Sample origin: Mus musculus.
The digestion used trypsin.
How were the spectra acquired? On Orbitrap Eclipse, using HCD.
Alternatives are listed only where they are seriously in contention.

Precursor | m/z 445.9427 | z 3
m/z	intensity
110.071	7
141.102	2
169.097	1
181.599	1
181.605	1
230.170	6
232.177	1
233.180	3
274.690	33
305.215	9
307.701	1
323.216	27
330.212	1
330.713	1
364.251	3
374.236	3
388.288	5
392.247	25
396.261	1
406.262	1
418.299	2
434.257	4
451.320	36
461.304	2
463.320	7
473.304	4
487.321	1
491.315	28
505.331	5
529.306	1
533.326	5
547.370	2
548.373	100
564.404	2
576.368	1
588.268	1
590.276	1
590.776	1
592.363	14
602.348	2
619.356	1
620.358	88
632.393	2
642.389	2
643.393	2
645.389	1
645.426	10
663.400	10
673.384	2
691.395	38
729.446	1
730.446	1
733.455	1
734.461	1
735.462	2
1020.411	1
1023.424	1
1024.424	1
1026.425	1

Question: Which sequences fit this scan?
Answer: [+304.2071]-SVEAPPK[+304.2071] 99%

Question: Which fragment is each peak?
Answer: y2 548.373, b3 620.358, b4 691.395, y1 451.320, y2²⁺ 274.690, b2 491.315, y3²⁺ 323.216, b1 392.247, a3 592.363, a4 663.400, y3 645.426, tag ion 305.215, a2 463.320, b2-H2O 473.304, a1 364.251, AP-CO internal 141.102, b3-H2O 602.348, b4-H2O 673.384, AP internal 169.097

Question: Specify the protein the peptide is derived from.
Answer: IST1 homolog (Ist1, Q9CX00), residues 153 to 159.

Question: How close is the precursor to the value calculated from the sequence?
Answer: Computed m/z 445.9424, giving +0.6 ppm error.